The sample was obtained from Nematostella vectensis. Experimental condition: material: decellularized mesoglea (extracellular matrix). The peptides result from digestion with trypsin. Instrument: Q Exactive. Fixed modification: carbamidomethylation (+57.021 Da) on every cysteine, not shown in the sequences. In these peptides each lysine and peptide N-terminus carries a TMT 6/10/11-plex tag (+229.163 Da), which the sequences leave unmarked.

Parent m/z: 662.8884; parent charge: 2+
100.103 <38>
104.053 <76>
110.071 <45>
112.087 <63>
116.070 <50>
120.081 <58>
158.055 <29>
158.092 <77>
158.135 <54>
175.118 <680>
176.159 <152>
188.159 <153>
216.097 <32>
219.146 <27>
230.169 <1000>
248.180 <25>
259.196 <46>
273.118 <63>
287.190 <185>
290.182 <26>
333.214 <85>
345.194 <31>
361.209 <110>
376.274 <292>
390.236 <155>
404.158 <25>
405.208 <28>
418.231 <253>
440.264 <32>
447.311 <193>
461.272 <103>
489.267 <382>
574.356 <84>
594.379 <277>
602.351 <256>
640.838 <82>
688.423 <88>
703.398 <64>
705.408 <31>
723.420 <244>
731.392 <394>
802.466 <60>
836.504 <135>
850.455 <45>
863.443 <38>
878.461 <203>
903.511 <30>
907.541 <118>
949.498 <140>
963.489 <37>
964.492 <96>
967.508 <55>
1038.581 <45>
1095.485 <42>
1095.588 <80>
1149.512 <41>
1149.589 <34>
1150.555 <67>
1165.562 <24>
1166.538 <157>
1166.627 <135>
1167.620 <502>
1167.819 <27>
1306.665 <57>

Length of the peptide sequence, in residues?
8 residues long.

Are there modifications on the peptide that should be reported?
Nope.

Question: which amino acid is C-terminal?
K (lysine).

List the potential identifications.
GMAIEFAK
Conf.: high

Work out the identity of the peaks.
104.053 → imm M
120.081 → imm F
230.169 → intact tag
259.196 → a1
287.190 → b1
376.274 → y1
390.236 → a2
418.231 → b2
447.311 → y2
461.272 → a3
489.267 → b3
574.356 → a4
594.379 → y3
602.351 → b4
703.398 → a5
705.408 → y4-H2O
723.420 → y4
731.392 → b5
836.504 → y5
878.461 → b6
907.541 → y6
949.498 → b7
1038.581 → y7